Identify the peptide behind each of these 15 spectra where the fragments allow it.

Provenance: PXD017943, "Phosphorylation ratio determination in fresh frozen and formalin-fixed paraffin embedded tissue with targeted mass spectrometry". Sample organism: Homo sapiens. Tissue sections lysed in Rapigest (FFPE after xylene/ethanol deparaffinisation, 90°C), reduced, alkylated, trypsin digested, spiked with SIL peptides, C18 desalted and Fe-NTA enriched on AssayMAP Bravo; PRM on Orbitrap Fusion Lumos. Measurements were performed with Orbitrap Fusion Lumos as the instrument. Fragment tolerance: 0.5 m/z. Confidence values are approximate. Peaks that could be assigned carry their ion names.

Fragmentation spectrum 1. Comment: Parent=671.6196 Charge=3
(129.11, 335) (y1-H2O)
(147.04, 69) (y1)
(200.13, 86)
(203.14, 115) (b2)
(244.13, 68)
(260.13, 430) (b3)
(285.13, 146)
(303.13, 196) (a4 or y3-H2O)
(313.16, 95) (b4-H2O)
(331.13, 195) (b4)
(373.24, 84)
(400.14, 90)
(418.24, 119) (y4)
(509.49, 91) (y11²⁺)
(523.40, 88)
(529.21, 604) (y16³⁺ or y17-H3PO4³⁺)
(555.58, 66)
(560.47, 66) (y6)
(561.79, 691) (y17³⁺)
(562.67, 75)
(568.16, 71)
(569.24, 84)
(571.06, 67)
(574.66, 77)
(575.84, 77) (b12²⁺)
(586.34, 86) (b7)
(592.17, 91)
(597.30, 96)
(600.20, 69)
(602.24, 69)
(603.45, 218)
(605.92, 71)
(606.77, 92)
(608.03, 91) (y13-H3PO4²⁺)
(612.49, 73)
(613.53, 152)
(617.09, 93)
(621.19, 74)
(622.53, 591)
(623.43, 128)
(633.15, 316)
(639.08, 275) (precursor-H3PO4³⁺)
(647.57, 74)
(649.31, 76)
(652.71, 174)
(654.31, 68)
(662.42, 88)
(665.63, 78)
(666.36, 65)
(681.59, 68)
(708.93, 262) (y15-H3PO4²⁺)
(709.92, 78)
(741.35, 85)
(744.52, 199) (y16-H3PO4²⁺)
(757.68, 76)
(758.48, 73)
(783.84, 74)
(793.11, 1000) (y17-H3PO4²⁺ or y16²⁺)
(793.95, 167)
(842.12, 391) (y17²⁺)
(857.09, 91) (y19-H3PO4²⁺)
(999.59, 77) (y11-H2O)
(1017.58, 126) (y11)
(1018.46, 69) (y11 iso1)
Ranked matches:
1. SDGAPASDS(ph)KPGSSEAAPSSK - uncertain
2. SDGAPAS(ph)DSKPGSSEAAPSSK - outside chance
3. SDGAPASDSKPGSS(ph)EAAPSSK - outside chance
4. SDGAPASDSKPGS(ph)SEAAPSSK - outside chance
Localization is not certain.
Organism: Homo sapiens

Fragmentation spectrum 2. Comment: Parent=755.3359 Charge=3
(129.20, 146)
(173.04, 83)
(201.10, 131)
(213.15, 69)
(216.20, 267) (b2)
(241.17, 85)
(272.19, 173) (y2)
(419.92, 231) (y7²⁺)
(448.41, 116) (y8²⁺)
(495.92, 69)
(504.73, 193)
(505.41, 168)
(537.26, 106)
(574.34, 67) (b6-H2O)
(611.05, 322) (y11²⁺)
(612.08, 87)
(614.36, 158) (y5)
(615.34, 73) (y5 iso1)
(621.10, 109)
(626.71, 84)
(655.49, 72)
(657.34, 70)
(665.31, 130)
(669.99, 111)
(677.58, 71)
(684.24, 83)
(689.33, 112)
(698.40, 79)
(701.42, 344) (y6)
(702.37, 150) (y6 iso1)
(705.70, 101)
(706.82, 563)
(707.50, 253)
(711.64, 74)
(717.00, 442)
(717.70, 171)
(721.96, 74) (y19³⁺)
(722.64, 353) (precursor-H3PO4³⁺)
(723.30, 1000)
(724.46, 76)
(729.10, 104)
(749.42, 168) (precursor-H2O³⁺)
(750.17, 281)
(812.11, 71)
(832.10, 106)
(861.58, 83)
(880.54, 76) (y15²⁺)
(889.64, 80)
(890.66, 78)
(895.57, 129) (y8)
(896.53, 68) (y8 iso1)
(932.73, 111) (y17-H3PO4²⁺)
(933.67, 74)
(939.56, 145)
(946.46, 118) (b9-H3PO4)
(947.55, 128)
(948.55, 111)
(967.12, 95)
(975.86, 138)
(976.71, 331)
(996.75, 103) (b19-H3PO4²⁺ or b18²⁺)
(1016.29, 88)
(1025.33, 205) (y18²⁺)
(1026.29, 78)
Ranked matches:
1. TNSSDSERS(ph)PDLGHSTQIPR - probable
2. TNSSDS(ph)ERSPDLGHSTQIPR - outside chance
Localization is not certain.
Mods: phosphorylation on S9; Calculated monoisotopic mass: 2262.9866 Da; Organism: Homo sapiens; Order not fixed by the main ion series: S3-D5, S6-S9, P10-L12, T16-I18, P19-R20

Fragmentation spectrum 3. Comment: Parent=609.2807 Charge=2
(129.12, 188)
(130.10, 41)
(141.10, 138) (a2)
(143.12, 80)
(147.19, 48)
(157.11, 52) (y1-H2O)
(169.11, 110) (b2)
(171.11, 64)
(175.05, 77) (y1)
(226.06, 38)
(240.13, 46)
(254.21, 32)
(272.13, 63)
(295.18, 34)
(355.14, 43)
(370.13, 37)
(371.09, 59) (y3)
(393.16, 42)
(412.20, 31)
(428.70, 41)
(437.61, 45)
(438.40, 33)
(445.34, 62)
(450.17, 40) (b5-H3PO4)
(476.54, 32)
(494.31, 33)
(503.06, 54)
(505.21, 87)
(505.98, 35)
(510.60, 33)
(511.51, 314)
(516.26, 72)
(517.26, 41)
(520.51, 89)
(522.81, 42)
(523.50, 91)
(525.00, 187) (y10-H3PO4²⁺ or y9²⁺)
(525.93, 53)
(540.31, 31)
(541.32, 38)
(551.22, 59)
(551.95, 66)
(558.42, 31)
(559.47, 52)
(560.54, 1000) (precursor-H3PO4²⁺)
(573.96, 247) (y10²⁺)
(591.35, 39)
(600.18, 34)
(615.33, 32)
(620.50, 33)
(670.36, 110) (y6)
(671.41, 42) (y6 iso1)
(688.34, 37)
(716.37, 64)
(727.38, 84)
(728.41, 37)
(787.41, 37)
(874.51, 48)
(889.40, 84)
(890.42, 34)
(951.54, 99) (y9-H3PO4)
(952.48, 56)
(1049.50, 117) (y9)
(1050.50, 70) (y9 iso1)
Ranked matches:
1. APPDS(ph)PTTPVR - probable
Mods: phosphorylation on S5; Calculated monoisotopic mass: 1216.5489 Da; Organism: Homo sapiens; Order not fixed by the main ion series: P3-S5, P6-T8, P9-V10

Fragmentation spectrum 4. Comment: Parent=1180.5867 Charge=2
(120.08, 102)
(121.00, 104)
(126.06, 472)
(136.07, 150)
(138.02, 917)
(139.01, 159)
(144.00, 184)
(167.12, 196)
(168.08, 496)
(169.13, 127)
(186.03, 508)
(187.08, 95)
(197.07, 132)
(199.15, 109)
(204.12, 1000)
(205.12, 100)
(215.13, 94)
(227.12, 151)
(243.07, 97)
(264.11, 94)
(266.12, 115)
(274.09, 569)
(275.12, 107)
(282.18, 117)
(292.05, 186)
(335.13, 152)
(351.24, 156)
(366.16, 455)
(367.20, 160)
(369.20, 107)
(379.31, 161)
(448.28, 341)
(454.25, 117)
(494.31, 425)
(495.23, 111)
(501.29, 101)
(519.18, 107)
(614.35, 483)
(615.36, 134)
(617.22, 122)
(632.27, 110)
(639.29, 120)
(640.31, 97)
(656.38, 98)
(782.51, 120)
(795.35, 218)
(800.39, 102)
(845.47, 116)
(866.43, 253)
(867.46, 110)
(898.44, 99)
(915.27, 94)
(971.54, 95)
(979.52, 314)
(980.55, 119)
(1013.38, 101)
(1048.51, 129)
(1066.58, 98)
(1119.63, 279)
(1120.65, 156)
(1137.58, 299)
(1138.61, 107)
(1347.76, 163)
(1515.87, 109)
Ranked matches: no peptide assigned

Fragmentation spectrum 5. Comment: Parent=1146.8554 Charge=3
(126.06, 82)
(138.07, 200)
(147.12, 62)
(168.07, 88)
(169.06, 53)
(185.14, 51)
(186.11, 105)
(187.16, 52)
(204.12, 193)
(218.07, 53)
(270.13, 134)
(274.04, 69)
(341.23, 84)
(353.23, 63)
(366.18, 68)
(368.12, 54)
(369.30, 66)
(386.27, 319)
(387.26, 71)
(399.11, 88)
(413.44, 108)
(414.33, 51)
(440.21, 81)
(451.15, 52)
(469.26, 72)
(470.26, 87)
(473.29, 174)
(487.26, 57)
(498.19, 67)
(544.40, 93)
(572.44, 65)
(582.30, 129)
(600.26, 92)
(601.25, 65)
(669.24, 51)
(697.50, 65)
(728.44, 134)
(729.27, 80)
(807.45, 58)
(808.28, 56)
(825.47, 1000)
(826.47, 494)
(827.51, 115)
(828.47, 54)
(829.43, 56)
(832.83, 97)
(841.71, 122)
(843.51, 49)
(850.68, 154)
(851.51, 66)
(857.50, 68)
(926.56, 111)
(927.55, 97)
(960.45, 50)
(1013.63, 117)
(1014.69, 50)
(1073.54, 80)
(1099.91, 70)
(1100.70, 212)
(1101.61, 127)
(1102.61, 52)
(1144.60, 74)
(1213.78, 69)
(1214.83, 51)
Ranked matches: no peptide assigned

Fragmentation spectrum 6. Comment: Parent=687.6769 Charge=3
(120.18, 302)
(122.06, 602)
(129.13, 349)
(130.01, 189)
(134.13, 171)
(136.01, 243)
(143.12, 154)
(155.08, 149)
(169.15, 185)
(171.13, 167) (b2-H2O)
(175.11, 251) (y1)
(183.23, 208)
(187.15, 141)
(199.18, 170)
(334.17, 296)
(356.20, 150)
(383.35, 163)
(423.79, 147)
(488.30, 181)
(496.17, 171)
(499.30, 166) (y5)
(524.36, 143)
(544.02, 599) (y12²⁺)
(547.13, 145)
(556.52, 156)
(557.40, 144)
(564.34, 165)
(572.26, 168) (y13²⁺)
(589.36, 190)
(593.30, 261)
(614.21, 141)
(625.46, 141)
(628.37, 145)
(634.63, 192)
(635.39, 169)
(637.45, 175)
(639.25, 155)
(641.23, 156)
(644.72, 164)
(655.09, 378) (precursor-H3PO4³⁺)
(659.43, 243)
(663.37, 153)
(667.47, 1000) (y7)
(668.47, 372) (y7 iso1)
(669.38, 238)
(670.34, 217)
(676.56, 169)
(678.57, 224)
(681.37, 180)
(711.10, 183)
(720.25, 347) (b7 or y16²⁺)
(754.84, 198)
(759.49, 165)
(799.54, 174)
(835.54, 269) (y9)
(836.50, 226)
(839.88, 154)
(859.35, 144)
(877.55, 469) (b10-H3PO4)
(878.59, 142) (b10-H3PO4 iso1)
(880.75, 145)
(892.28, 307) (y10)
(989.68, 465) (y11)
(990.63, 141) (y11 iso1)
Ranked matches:
1. TSGPLS(ph)PPTGPPGPAPAGPAVR - uncertain
2. TS(ph)GPLSPPTGPPGPAPAGPAVR - outside chance
3. T(ph)SGPLSPPTGPPGPAPAGPAVR - outside chance
4. TSGPLSPPT(ph)GPPGPAPAGPAVR - outside chance
Localization is not certain.
Organism: Homo sapiens

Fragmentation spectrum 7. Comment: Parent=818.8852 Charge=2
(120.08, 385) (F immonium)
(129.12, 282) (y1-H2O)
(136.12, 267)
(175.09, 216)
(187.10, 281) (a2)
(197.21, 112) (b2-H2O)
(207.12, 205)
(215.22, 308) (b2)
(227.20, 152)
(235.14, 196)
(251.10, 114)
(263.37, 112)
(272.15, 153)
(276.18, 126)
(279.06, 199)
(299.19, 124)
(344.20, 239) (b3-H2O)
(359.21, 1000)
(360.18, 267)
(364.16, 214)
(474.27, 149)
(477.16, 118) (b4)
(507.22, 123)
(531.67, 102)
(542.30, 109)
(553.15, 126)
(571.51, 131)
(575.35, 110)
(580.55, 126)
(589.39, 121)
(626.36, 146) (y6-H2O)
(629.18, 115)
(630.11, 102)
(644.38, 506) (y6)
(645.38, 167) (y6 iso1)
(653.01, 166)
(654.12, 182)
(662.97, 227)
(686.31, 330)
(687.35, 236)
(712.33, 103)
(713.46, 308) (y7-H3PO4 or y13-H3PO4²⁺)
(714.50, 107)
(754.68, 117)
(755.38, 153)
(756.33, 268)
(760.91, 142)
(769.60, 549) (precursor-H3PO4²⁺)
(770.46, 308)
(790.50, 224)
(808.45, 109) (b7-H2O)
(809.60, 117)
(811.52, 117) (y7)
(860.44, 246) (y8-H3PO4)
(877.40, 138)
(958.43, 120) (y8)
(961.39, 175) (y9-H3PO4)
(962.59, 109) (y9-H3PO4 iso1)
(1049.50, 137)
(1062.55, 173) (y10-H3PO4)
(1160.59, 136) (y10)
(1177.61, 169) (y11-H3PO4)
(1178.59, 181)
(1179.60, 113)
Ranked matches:
1. LTFDTTFS(ph)PNTGKK - probable
Mods: phosphorylation on S8; Calculated monoisotopic mass: 1635.7546 Da; Organism: Homo sapiens; Order not fixed by the main ion series: L1-T2, F3-D4, P9-K14

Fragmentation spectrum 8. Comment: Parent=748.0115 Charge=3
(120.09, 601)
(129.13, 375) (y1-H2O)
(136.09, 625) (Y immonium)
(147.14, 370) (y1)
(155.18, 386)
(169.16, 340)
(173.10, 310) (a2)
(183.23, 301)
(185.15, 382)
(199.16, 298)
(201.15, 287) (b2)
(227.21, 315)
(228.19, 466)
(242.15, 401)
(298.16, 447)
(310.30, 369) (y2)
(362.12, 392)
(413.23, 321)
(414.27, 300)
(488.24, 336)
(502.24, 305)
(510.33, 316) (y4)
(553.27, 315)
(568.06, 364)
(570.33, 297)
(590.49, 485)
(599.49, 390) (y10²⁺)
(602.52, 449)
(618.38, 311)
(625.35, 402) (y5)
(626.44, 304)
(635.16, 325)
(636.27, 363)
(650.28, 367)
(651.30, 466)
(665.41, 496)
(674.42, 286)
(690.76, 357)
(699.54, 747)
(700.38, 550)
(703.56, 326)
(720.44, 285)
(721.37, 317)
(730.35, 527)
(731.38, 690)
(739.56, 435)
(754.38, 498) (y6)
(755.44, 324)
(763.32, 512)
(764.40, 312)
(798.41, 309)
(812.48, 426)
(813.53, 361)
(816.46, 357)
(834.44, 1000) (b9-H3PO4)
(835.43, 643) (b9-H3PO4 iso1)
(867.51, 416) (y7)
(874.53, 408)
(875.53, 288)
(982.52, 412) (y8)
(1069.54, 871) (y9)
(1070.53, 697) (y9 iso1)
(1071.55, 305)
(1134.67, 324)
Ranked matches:
1. SLS(ph)TYSAAALQSDLEDSLYK - outside chance
2. SLSTYS(ph)AAALQSDLEDSLYK - outside chance
3. SLSTYSAAALQS(ph)DLEDSLYK - outside chance
4. SLST(ph)YSAAALQSDLEDSLYK - outside chance
Localization is not certain.
Organism: Homo sapiens

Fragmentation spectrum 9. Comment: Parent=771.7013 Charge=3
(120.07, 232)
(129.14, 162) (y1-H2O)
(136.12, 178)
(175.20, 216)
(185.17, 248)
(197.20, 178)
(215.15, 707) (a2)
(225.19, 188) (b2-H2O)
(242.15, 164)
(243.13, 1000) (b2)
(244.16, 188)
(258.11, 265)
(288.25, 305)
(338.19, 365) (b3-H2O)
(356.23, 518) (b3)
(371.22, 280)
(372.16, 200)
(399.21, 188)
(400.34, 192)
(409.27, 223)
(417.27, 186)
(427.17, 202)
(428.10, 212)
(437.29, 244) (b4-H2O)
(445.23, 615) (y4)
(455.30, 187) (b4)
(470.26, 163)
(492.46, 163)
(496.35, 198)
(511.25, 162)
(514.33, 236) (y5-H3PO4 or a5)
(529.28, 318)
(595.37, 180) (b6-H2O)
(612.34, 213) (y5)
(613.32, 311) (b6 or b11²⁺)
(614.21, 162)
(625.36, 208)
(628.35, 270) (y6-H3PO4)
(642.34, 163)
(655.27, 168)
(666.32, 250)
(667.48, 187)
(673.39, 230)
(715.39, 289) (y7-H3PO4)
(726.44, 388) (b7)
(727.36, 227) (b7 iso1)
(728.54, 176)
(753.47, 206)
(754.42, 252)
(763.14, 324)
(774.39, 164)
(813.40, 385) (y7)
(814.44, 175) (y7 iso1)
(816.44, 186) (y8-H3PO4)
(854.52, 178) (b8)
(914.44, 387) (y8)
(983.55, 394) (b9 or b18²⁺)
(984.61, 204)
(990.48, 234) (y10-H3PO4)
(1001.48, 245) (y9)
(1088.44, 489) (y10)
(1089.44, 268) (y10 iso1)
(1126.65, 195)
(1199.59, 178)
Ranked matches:
1. ELLVSALQELESSTSNS(ph)PSNK - probable
Mods: phosphorylation on S17; Calculated monoisotopic mass: 2312.0785 Da; Organism: Homo sapiens; Order not fixed by the main ion series: E1-L2, S5-L7, E9-E11, S15-N16, P18-K21

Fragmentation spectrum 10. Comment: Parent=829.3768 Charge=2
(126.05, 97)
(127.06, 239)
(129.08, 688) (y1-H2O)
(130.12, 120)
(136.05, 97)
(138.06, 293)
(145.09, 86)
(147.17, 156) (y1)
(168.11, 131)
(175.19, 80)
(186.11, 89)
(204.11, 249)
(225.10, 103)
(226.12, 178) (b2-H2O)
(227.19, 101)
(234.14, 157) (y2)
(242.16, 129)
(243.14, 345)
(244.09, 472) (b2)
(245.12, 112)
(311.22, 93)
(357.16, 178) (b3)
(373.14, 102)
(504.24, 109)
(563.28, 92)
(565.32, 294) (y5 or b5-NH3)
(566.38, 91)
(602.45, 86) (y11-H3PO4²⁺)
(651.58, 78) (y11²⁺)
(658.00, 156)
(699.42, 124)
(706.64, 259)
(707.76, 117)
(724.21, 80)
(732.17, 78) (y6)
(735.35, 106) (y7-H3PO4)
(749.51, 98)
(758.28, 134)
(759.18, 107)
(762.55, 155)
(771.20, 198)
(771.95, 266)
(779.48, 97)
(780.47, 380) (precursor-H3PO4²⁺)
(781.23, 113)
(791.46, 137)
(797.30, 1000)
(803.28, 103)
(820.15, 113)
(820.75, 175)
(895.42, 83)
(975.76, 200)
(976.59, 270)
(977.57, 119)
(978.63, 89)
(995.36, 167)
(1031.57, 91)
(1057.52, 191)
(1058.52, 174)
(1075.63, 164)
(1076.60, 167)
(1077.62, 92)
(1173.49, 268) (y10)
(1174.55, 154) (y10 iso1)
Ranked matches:
1. ENIKPNETS(ph)PSFSK - probable
2. ENIKPNET(ph)SPSFSK - outside chance
Localization is not certain.
Mods: phosphorylation on S9; Calculated monoisotopic mass: 1656.7396 Da; Organism: Homo sapiens; Order not fixed by the main ion series: E1-N2, P5-T8, S9-F12

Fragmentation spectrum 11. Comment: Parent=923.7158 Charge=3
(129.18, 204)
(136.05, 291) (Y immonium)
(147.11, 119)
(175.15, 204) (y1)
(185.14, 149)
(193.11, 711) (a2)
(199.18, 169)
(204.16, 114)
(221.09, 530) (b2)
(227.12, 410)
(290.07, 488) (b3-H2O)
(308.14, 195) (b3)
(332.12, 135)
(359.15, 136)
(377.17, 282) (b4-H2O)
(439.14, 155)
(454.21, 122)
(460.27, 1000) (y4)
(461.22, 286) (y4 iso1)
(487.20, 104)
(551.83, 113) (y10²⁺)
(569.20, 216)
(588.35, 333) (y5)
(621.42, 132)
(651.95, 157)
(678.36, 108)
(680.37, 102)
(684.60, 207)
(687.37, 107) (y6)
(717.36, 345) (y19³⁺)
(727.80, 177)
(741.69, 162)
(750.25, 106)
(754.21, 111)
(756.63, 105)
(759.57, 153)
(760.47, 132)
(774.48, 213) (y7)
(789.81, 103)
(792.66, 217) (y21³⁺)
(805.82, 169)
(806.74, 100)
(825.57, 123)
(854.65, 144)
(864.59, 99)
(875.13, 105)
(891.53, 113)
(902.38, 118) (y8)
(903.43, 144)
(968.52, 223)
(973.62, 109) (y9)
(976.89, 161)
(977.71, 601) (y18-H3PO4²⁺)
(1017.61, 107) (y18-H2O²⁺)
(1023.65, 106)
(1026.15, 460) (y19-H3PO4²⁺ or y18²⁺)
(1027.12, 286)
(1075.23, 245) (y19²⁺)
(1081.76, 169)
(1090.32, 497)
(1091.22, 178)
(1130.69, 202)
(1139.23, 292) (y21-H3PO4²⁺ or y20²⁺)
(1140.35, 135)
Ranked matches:
1. GYSSPEPDIQDS(ph)S(ph)GSEAQSVKPSTR - outside chance
2. GYSSPEPDIQDS(ph)SGS(ph)EAQSVKPSTR - outside chance
3. GYSSPEPDIQDSS(ph)GS(ph)EAQSVKPSTR - outside chance
Localization is not certain.
Organism: Homo sapiens

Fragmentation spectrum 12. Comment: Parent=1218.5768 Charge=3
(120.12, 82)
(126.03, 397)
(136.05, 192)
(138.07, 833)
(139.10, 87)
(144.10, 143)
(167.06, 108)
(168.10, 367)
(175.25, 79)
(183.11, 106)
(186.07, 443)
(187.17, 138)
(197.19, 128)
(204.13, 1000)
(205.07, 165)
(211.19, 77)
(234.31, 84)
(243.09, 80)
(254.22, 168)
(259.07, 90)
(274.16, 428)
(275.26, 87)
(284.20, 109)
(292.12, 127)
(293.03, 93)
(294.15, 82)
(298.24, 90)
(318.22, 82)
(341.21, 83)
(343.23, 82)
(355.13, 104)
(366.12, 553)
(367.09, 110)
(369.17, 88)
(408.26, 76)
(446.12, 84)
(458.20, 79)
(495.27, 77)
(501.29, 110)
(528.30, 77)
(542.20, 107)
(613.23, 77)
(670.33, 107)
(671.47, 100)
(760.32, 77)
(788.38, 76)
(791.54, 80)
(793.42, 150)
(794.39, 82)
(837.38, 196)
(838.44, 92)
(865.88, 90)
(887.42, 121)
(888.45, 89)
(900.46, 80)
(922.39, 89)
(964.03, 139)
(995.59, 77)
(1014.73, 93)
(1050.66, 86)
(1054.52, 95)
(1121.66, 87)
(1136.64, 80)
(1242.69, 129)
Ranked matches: no peptide assigned

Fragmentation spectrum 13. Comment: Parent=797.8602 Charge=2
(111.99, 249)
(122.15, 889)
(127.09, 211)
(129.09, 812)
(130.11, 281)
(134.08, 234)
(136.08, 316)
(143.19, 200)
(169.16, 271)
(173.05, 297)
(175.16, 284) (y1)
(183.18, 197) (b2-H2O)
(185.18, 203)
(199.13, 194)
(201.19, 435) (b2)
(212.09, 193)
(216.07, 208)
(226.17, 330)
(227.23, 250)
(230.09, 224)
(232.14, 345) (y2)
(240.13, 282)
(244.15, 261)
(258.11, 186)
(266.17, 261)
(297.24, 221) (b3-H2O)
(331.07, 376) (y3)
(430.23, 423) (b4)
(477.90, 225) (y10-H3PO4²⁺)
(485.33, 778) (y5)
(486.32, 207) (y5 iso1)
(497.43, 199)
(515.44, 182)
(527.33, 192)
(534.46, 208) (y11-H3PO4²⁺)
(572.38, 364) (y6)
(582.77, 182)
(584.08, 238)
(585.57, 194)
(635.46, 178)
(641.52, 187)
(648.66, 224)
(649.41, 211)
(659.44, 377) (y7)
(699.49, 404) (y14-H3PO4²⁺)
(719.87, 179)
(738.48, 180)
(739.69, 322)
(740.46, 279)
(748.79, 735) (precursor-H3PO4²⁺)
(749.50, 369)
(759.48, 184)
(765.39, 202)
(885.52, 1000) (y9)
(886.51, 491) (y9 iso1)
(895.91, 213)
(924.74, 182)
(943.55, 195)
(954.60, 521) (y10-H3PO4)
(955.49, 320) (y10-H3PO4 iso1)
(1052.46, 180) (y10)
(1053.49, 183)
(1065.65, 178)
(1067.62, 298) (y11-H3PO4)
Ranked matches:
1. VTNDIS(ph)PESSPGVGR - secure
Mods: phosphorylation on S6; Calculated monoisotopic mass: 1593.7036 Da; Organism: Homo sapiens; Order not fixed by the main ion series: V1-T2, N3-D4, P7-E8, P11-G12

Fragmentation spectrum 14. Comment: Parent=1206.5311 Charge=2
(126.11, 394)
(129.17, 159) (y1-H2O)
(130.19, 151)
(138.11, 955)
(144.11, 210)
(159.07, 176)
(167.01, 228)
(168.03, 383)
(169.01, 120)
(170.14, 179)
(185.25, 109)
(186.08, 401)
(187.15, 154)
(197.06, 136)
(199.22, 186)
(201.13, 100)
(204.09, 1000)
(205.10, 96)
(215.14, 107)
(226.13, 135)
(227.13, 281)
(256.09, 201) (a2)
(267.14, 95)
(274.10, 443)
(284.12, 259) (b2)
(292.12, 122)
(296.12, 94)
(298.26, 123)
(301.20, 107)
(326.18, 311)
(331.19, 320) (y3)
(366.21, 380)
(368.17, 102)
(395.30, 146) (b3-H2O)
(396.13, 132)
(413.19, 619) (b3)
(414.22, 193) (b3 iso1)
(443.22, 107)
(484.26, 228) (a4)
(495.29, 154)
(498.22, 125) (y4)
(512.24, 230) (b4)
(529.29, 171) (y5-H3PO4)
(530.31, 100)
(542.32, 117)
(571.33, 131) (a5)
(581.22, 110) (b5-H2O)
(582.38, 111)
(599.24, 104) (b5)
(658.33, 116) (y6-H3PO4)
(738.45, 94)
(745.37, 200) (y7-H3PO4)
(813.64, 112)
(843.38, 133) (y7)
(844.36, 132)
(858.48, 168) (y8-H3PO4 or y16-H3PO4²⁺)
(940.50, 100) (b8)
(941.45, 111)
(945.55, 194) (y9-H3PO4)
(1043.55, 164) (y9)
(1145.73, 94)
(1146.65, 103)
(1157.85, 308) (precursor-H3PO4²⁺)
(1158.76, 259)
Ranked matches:
1. WPEVSPEDTQSLSLSEES(ph)PSK - probable
Mods: phosphorylation on S18; Calculated monoisotopic mass: 2411.0417 Da; Organism: Homo sapiens; Order not fixed by the main ion series: W1-P2, P6-D8, T9-L12, S13-L14, S15-E17, P19-K21

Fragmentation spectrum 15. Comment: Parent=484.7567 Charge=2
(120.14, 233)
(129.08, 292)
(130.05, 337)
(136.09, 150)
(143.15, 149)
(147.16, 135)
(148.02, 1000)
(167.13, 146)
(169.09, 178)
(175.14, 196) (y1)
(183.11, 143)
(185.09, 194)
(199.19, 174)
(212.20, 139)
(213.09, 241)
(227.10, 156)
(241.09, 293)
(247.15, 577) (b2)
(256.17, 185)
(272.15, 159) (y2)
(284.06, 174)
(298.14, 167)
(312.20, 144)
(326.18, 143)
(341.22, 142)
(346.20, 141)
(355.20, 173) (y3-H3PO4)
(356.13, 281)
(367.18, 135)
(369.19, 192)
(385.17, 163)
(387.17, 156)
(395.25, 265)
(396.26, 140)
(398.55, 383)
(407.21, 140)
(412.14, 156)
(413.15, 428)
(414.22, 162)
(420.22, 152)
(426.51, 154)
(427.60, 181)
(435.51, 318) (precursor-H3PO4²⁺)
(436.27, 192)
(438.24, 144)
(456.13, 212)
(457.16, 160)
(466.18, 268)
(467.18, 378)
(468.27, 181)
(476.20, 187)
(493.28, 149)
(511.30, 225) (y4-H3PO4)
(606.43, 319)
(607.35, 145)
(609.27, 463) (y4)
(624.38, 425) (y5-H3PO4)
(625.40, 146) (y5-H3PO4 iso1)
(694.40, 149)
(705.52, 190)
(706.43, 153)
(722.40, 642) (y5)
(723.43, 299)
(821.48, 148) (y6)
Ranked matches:
1. FVIRT(ph)PR - favoured
2. FVIT(ph)PRR - outside chance
The evidence is split between these peptides.